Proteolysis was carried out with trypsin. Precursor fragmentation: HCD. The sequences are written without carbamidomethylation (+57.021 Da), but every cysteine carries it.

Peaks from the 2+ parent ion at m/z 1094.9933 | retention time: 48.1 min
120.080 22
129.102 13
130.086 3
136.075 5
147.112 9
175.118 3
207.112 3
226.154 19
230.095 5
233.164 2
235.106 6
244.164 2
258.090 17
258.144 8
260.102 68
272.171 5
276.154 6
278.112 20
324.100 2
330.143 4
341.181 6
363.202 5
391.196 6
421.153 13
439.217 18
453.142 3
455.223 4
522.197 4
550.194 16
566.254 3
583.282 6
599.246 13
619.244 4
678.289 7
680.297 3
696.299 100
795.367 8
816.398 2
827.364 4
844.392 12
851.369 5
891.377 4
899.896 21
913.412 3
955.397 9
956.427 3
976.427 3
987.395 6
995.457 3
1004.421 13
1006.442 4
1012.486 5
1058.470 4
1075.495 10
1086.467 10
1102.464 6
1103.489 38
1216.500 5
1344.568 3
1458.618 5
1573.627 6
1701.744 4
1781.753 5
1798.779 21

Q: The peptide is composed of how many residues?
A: It has 17 residues.

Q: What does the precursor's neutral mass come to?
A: Subtract 1.00728 from the m/z and multiply the result by 2: 2187.972 Da.

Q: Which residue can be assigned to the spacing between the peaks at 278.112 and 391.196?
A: A residue mass of 113.084, that of leucine or isoleucine (L/I), matches the observed gap of 113.084.

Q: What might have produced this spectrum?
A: (+43.01)-SFIPKDNQNFCVPCYEK - 0.99

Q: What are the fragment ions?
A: 120.080 (imm F), 129.102 (y1-H2O), 130.086 (y1-NH3), 136.075 (imm Y), 147.112 (y1), 226.154 (int PK), 230.095 (int PC-CO), 258.090 (int PC), 258.144 (y2-H2O), 260.102 (b2-H2O), 276.154 (y2), 278.112 (b2), 324.100 (int CY), 341.181 (int PKD), 363.202 (a3), 391.196 (b3), 421.153 (int PCY), 439.217 (y3), 453.142 (int CYE), 455.223 (int PKDN), 550.194 (int PCYE), 583.282 (int PKDNQ), 599.246 (y4), 678.289 (y5-H2O), 696.299 (y5), 795.367 (y6), 851.369 (y13 2+), 891.377 (y14-NH3 2+), 899.896 (y14 2+), 955.397 (y7), 1086.467 (prec-NH3 2+), 1102.464 (y8), 1216.500 (y9), 1344.568 (y10), 1458.618 (y11), 1573.627 (y12), 1701.744 (y13), 1781.753 (y14-NH3), 1798.779 (y14)